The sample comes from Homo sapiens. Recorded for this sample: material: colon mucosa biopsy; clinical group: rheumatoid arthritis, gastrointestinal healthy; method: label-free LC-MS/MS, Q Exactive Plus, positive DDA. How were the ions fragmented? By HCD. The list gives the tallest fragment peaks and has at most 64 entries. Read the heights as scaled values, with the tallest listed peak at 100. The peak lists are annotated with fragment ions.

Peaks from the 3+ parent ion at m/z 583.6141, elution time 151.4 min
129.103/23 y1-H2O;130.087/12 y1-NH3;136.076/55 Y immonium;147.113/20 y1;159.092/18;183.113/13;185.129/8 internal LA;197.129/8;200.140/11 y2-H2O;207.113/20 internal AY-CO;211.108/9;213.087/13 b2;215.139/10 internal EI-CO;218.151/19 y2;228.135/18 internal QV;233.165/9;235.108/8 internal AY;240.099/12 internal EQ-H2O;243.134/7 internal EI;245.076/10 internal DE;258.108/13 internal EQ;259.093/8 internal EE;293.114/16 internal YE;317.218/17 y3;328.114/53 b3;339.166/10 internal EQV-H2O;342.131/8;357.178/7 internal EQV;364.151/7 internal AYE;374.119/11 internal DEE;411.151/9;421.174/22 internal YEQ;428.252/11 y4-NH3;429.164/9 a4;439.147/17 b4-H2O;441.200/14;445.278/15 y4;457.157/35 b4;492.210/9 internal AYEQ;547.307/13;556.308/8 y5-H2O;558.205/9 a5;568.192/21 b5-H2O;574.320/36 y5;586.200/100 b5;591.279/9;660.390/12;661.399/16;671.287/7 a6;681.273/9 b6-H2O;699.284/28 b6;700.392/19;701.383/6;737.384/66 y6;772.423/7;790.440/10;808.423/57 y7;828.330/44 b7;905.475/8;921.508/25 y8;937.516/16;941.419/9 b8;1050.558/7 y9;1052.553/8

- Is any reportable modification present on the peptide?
  Modifications to report: none.

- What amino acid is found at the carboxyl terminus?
  The residue is lysine (K).

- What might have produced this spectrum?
  PDDEEIELAYEQVAK, probability 99%

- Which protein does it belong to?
  Chloride intracellular channel protein 1 (CLIC1, O00299), residues 224 to 238.

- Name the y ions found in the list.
  y1, y2, y3, y4, y5, y6, y7, y8 and y9.

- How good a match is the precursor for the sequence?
  With a calculated m/z of 583.6124, the error comes to +3.0 ppm.